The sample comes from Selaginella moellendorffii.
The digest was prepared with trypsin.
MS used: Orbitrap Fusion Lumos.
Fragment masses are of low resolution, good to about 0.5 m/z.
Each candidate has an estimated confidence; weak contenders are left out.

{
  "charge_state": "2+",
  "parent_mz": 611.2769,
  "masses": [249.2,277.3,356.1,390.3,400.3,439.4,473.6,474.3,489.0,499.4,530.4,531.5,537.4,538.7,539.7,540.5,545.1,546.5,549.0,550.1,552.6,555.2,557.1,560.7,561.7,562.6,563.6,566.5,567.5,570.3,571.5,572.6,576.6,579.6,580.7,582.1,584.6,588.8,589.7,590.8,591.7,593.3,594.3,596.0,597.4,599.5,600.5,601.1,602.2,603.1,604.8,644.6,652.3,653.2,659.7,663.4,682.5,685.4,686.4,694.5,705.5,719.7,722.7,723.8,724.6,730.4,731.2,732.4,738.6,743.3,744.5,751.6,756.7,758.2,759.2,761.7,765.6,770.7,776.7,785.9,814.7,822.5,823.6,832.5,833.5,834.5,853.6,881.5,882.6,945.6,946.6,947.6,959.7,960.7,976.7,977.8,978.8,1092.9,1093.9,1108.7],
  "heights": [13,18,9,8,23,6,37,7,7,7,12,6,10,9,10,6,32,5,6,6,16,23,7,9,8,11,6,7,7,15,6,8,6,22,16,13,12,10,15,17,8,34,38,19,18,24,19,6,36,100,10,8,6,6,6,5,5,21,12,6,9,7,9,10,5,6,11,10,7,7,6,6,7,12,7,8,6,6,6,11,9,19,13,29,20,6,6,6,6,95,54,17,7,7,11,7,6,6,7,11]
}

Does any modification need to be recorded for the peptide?
Yes, report oxidation on M4.

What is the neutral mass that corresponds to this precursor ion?
Multiplying (m/z − 1.00728) by 2 gives a neutral mass of 1220.539 Da.

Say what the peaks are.
ion	m/z
a(2)	249.2
b(2)	277.3
b(3)	390.3
y(3)	400.3
y(8)²⁺	473.6
y(4)	499.4
b(4)	537.4
b(9)²⁺	545.1
y(5)	570.3
precursor-H2O²⁺	602.2
y(6)	685.4
y(6) isotope	686.4
b(6)-H2O	705.5
b(7)	822.5
y(7)	832.5
y(7) isotope	833.5
y(8)	945.6
y(8) isotope	946.6
b(8)	959.7
y(9)	1108.7

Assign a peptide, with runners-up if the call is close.
IYLM[Oxidation]DAVHED
Match confidence: 99%

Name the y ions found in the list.
y3, y4, y5, y6, y7, y8 and y9.